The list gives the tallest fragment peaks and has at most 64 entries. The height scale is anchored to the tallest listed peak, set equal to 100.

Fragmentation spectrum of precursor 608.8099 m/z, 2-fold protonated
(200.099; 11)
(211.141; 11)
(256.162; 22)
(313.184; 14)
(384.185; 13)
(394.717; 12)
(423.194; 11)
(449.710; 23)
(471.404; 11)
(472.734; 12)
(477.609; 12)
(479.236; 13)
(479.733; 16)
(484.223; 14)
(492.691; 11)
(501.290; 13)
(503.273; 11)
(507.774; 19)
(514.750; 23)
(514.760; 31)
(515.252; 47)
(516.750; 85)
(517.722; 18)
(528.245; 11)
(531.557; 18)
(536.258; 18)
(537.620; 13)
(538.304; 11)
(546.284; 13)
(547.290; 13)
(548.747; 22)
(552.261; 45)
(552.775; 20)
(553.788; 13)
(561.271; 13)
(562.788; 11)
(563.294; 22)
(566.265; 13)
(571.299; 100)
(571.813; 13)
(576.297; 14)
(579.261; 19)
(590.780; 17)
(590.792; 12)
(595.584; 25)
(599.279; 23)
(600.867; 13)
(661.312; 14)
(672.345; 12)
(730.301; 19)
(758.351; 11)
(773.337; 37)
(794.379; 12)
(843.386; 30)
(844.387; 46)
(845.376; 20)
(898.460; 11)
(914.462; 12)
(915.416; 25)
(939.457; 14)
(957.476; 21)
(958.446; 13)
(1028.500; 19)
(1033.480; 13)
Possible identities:
  LAAGDKDGDGKIG (prob. 99%)
Modified residues: none
Bonds covered: 9 of 12
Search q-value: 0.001
Order taken from the database: D5-K6, G8-D9, G10-K11
Peaks accounted for:
  546.28 y6+
  661.31 y7+
  516.75 y11++
  552.26 y12++
  256.16 b3+
  313.18 b4+
  843.39 b9+
  1028.50 b11+
  514.75 b11++
  571.30 b12++
  538.30 b6-H2O+
  562.79 b12-NH3++

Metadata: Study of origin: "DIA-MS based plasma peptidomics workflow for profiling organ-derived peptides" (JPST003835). Sample species: Mus musculus. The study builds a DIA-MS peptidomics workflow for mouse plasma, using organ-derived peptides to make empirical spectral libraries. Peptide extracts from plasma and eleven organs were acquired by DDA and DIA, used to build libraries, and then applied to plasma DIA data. Sample conditions: material: muscle; extract: endogenous peptide extract. Digestion protocol: none (no protease). The instrument used was timsTOF HT.